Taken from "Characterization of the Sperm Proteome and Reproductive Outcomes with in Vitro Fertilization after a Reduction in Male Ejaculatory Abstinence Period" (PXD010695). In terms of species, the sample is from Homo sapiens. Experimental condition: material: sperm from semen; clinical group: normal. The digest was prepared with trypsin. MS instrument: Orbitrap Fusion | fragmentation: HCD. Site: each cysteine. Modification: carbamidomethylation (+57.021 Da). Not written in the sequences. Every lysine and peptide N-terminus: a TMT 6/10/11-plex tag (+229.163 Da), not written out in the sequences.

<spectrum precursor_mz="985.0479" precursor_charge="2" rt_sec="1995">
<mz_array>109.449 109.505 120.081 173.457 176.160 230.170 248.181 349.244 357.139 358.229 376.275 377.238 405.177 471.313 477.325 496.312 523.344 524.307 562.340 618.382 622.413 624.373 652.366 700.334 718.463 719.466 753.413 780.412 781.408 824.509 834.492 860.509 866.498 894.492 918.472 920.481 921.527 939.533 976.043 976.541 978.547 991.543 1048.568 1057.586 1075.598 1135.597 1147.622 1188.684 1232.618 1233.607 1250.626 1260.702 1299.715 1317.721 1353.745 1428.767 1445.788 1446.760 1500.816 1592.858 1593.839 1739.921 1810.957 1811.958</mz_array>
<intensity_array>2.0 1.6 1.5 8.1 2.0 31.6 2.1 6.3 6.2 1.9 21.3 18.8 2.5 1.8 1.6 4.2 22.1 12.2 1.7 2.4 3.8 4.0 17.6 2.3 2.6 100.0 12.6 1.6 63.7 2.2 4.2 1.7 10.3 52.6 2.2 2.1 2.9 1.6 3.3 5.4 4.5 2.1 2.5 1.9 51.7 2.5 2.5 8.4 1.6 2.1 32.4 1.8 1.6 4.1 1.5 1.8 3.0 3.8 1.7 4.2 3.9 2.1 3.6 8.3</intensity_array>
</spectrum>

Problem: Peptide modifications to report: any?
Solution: Modifications to report: none.

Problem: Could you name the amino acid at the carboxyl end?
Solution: Lysine, i.e. K.

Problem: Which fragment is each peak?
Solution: y1 (376.275); y2 (523.344); y3 (622.413); y4 (719.466); y5 (834.492); y6 (921.527); y7 (978.547); y8 (1075.598); y9 (1188.684); y10 (1317.721); y11 (1445.788); y12 (1592.858); b1 (377.238); b2 (524.307); b3 (652.366); b4 (781.408); b5 (894.492); b6 (991.543); b7 (1048.568); b8 (1135.597); b9 (1250.626); y8-H2O (1057.586); y10-H2O (1299.715); y11-NH3 (1428.767); b9-H2O (1232.618); b9-NH3 (1233.607); a1 (349.244); a2 (496.312); a3 (624.373); a4 (753.413); a5 (866.498); precursor-H2O²⁺ (976.043); precursor-NH3²⁺ (976.541); int. PGSD (357.139); int. FQE (405.177); F immonium (120.081); tag ion (230.170)

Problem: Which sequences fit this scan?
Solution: FFQELPGSDPVFK (high, 99%)

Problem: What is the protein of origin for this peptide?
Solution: Pyridoxal-dependent decarboxylase domain-containing protein 1 (PDXDC1, Q6P996), residues 394 to 406; the same sequence is also encoded elsewhere (other genes: 1).

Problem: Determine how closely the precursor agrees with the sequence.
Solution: The error is +2.5 ppm, given a calculated m/z of 985.0454.